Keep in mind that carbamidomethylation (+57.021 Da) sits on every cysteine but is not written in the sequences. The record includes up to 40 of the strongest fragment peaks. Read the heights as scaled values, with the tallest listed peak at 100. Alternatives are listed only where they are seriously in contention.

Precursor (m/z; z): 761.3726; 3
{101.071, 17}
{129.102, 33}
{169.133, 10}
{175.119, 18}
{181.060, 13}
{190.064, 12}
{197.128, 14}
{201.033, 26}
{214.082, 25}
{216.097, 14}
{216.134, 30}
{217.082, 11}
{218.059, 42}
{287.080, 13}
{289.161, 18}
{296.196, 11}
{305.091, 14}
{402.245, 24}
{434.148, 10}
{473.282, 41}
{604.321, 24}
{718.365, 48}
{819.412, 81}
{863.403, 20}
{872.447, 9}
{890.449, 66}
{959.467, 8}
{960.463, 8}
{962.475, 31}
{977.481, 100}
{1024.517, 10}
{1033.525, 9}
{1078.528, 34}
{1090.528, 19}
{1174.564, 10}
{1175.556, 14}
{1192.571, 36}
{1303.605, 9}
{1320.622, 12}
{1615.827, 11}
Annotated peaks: no ion series assigned
Interpretation: unassigned
Observed mass: 2281.096 Da

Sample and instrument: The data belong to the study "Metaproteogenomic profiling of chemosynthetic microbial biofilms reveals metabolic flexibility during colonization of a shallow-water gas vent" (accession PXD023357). Conditions of this sample: organism: microbial mat metagenome (Epsilon- and Gammaproteobacteria); material: filamentous microbial biofilm; setting: shallow-water marine gas vent, about 3 m depth; extract: total protein, Laemmli buffer and urea, in-gel trypsin digest; method: label-free nanoLC-MS/MS, C18, Q Exactive HF, data-dependent acquisition. Digested with trypsin.